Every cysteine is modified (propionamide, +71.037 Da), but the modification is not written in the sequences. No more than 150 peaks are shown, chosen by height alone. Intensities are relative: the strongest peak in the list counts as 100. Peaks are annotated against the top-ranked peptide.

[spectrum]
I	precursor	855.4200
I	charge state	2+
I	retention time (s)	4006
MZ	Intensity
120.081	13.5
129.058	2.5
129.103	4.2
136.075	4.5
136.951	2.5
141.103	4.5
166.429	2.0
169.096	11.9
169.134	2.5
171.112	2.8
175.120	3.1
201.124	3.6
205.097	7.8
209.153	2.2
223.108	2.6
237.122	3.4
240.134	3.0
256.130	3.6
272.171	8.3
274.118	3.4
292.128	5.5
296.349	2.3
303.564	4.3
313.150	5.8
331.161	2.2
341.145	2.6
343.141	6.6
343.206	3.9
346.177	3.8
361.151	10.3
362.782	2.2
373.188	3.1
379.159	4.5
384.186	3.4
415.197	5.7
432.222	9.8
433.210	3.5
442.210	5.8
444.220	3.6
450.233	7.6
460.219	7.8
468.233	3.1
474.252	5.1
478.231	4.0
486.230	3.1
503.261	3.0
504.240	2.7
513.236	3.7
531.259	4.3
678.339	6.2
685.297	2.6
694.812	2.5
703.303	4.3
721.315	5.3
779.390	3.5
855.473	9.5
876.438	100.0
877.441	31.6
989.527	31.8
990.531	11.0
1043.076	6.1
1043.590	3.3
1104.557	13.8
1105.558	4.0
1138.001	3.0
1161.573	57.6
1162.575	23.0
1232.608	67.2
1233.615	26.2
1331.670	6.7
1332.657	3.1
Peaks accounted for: 876.438 -> y8, 1232.608 -> y12, 1161.573 -> y11, 989.527 -> y9, 877.441 -> y8 M+1, 1233.615 -> y12 M+1, 1162.575 -> y11 M+1, 1104.557 -> y10, 120.081 -> F immonium, 169.096 -> AP internal, 990.531 -> y9 M+1, 361.151 -> b4-H2O, 272.171 -> y2, 460.219 -> b5-H2O, 205.097 -> b2, 450.233 -> a5, 1331.670 -> y13, 678.339 -> y6, 292.128 -> b3, 721.315 -> b8, 474.252 -> y4, 141.103 -> AP-CO internal, 379.159 -> b4, 703.303 -> b8-H2O, 531.259 -> b6-H2O, 1105.558 -> y10 M+1, 478.231 -> b5, 343.206 -> y3, 256.130 -> PTG internal, 779.390 -> y7, 274.118 -> b3-H2O, 175.120 -> y1, 171.112 -> VA internal, 331.161 -> GSSV internal
Assignment: FGSSVAGDIPTGFMAPR (prob. 0.99)
Modifications: none | Chemical formula: C76H116N20O23S | Explained intensity: 78% | Measured neutral mass: 1708.825 Da | Order not fixed by the main ion series: F1-G2, G12-F13

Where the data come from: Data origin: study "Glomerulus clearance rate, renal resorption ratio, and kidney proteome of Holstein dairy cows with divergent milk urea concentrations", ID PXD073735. The sample originates from Bos taurus. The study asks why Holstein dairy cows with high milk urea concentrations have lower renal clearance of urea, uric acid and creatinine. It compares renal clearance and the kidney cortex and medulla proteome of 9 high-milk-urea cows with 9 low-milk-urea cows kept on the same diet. The sample: strain: German Holstein; material: kidney cortex and medulla; medium: total mixed ration, 15% crude protein. Enzymatic digestion was performed using trypsin. MS/MS acquired on Q Exactive HF.